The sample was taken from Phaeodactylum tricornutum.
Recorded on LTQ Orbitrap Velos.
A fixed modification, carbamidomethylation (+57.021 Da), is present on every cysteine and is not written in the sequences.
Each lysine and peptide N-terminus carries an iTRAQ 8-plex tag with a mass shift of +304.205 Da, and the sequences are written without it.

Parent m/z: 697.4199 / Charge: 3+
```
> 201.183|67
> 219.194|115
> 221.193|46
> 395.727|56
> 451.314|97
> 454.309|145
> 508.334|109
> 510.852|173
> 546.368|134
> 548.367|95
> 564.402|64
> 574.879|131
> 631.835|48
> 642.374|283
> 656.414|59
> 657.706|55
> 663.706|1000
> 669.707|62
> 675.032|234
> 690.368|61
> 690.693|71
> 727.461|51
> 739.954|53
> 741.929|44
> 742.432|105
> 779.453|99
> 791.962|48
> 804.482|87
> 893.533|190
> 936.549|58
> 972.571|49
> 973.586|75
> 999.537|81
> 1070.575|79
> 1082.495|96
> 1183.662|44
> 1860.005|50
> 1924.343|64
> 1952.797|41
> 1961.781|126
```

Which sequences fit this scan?
1. KAVIAGYGDVGK, probability 99%

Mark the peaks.
451.314 → y(1)
454.309 → b(3) 2+
508.334 → y(2)
510.852 → b(4) 2+
546.368 → b(5) 2+
574.879 → b(6) 2+
656.414 → b(7) 2+
742.432 → b(9) 2+
779.453 → y(5)
791.962 → b(10) 2+
999.537 → y(7)
1070.575 → y(8)
1183.662 → y(9)